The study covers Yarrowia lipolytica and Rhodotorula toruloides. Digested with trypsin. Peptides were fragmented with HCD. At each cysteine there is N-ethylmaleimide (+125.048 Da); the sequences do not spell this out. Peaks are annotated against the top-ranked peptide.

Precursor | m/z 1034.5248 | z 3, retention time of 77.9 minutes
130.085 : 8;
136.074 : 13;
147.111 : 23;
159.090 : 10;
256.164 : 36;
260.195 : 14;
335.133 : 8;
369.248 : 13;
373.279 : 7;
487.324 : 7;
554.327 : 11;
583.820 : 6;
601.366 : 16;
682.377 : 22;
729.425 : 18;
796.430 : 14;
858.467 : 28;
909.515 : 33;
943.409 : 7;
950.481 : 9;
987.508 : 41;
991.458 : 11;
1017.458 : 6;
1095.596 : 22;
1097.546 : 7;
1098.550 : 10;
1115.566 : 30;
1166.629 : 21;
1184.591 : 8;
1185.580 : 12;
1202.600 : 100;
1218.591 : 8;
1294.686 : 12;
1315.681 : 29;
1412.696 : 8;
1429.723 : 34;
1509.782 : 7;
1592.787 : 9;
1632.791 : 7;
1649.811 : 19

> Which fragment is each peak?
147.111	y(1) +K
260.195	y(2) +I
373.279	y(3) +L
487.324	y(4) +N
601.366	y(5) +N
729.425	y(6) +Q
858.467	y(7) +E
987.508	y(8) +E
1115.566	y(9) +Q
1202.600	y(10) +S
1315.681	y(11) +L
1429.723	y(12) +N
1592.787	y(13) +Y
1649.811	y(14) +G
256.164	b(3) +AAI
369.248	b(4) +L
554.327	b(6) +GQ
796.430	b(9) +QGG
909.515	b(10) +I
1095.596	b(11) +W
1166.629	b(12) +A
1294.686	b(13) +Q
1509.782	b(16) +SAG
130.085	y(1)-NH3
1097.546	y(9)-H2O
1098.550	y(9)-NH3
1184.591	y(10)-H2O
1185.580	y(10)-NH3
1412.696	y(12)-NH3
1632.791	y(14)-NH3
335.133	int(GYN)
136.074	immonium Y
159.090	immonium W

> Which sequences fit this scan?
1. AAILGQQGGIWAQSAGYNLSQEEQNNLIK: 99%

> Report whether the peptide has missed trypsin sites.
None were missed.

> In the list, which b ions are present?
b3, b4, b6, b9, b10, b11, b12, b13 and b16.